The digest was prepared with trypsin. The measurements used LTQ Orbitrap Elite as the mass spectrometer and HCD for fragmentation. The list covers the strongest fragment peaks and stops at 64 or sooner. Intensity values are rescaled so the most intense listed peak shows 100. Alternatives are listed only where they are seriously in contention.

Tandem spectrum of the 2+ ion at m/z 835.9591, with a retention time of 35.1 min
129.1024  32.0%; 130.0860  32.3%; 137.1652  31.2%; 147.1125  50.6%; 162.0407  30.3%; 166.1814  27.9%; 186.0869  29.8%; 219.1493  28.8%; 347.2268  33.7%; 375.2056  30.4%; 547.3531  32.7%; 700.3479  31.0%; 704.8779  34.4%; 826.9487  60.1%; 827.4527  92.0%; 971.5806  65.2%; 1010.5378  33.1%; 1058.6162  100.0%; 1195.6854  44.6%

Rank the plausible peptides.
VFQTHSPVIDSITVK [very strong]

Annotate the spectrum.
147.1125  y1
347.2268  y3
547.3531  y5
971.5806  y9
1058.6162  y10
1195.6854  y11
375.2056  b3
700.3479  b6
129.1024  y1-H2O
130.0860  y1-NH3
704.8779  b13-NH3++
219.1493  a2
826.9487  precursor-H2O++
827.4527  precursor-NH3++

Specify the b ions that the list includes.
b3 and b6.

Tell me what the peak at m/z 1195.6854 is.
The ion y11 accounts for m/z 1195.6854: the last 11 residues (HSPVIDSITVK), charge 1+.

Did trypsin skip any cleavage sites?
It has none.